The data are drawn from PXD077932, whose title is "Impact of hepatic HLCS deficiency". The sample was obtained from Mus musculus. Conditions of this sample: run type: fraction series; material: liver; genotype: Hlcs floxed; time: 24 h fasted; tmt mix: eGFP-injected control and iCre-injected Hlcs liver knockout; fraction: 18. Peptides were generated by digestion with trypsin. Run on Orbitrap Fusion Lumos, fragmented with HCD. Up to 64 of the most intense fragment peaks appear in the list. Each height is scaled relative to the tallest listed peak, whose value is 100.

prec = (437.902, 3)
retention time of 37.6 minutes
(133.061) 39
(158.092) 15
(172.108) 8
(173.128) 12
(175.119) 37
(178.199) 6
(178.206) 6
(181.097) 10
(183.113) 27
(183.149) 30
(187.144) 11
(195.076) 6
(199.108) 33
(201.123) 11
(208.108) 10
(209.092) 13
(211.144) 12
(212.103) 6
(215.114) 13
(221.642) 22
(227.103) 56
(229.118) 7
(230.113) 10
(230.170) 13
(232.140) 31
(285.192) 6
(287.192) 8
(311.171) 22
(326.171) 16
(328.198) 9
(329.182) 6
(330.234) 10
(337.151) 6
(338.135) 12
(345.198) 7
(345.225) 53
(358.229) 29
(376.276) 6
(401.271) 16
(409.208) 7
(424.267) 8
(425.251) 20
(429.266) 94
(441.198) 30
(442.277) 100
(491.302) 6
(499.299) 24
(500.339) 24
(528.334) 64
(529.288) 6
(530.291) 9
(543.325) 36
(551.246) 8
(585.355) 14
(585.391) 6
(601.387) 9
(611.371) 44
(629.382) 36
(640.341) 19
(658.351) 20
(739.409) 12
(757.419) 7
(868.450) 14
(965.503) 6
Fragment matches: 158.092 y1-17, 173.128 a2, 175.119 y1, 183.113 b2-18, 201.123 b2, 215.114 y2-17, 221.642 y4(2+), 232.140 y2, 311.171 b3-18, 326.171 int. PEV, 328.198 y3-17, 329.182 b3, 345.225 y3, 409.208 b4-17, 424.267 y4-18, 425.251 y4-17, 441.198 int. PEVD, 442.277 y4, 543.325 y5, 640.341 y6-18, 658.351 y6, 739.409 y7-18, 757.419 y7, 868.450 y8-18, 965.503 y9-18
Suggested sequence: VTQPEVDTPLGR 0.99
Theoretical neutral mass: 1310.6830 Da; Explained intensity: 44%; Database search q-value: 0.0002; Protein match: Carboxylesterase 3A (Ces3a, Q63880); Residues: 34-45; Species: Mus musculus